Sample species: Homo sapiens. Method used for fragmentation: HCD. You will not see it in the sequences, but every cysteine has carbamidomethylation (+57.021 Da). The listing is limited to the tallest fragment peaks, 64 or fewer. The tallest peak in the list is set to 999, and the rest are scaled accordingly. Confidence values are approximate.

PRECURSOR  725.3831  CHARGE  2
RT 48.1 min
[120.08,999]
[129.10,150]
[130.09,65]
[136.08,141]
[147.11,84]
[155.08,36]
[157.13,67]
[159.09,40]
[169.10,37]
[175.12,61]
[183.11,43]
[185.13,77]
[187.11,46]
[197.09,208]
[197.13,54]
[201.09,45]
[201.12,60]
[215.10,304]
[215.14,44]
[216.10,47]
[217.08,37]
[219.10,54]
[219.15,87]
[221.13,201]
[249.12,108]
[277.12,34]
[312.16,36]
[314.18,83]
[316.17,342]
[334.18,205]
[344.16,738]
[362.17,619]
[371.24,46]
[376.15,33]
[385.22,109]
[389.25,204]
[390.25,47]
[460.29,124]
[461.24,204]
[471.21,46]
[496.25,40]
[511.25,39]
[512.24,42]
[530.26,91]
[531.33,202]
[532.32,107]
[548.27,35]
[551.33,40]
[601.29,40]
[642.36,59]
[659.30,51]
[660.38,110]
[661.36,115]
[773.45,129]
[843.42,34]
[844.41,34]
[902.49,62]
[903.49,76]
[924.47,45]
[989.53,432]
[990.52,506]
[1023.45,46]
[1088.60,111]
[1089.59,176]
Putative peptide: [+42.0106]-ATFVSELEAAKKN
Confidence in the match: very strong
Lower-ranked matches: none found
Modifications: acetylation on the N-terminus
Chemical formula: C64H104N16O22
Calculated monoisotopic mass: 1448.7511 Da
Precursor error: +0.4 ppm
Taxon: Homo sapiens
Order not fixed by the main ion series: A1-T2, L7-E8, K11-N13
Ion assignments:
| m/z | ion |
|---|---|
| 120.08 | immonium F |
| 187.11 | a2+ |
| 197.09 | b2-H2O+ |
| 201.09 | int(EA) |
| 215.10 | b2+ |
| 217.08 | int(SE) |
| 221.13 | int(TF-CO) |
| 249.12 | int(TF) |
| 334.18 | a3+ |
| 344.16 | b3-H2O+ |
| 362.17 | b3+ |
| 371.24 | y3-H2O+ |
| 389.25 | y3+ |
| 460.29 | y4+ |
| 461.24 | b4+ |
| 530.26 | b5-H2O+ |
| 531.33 | y5+ |
| 548.27 | b5+ |
| 642.36 | y6-H2O+ |
| 659.30 | b6-H2O+ |
| 773.45 | y7+ |
| 902.49 | y8+ |
| 989.53 | y9+ |
| 1088.60 | y10+ |